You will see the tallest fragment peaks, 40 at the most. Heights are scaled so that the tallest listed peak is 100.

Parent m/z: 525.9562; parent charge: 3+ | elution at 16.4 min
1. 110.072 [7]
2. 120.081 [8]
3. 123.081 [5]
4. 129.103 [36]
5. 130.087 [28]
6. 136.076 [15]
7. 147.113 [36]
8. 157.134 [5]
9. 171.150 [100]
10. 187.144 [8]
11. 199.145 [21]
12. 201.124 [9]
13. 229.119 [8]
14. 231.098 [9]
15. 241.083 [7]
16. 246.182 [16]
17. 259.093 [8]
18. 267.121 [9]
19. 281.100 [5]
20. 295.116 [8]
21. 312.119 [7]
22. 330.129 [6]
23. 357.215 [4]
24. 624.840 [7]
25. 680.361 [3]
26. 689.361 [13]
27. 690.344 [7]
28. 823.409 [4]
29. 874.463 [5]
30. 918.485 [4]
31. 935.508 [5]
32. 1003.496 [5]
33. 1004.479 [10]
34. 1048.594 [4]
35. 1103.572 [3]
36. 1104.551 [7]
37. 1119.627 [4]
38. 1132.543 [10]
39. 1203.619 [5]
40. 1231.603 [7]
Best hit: VVEEALARNGYQVK, probability 0.99
Mods: none
Formula: C69H114N20O22
Monoisotopic mass: 1574.8417 Da
Explained intensity: 75%
Order not shown by the fragments: A7-Q12
Annotation:
- y1, 147.113
- y2, 246.182
- y8, 935.508
- y9, 1048.594
- y10, 1119.627
- y11(2+), 624.840
- y12(2+), 689.361
- b2, 199.145
- y1-H2O, 129.103
- y1-NH3, 130.087
- y3-NH3, 357.215
- y8-NH3, 918.485
- y12-H2O(2+), 680.361
- a2, 171.150
- internal VE-CO, 201.124
- internal VE, 229.119
- internal EE-CO, 231.098
- internal EE-H2O, 241.083
- internal EE, 259.093
- internal EEA-H2O, 312.119
- internal EEA, 330.129
- Y immonium, 136.076

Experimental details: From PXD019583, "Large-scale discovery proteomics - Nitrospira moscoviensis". Organism: Nitrospira moscoviensis. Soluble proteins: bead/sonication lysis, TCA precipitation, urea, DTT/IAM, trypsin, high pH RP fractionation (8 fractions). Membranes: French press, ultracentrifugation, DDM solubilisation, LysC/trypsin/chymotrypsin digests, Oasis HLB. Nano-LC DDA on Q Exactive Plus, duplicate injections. Sample details: strain: M-1; genome: NZ_CP011801.1; material: cells; medium: NOB mineral salts medium with nitrite; setting: membrane bioreactor, steady state; extract: membrane protein fraction (DDM solubilised). The proteins were cleaved with trypsin.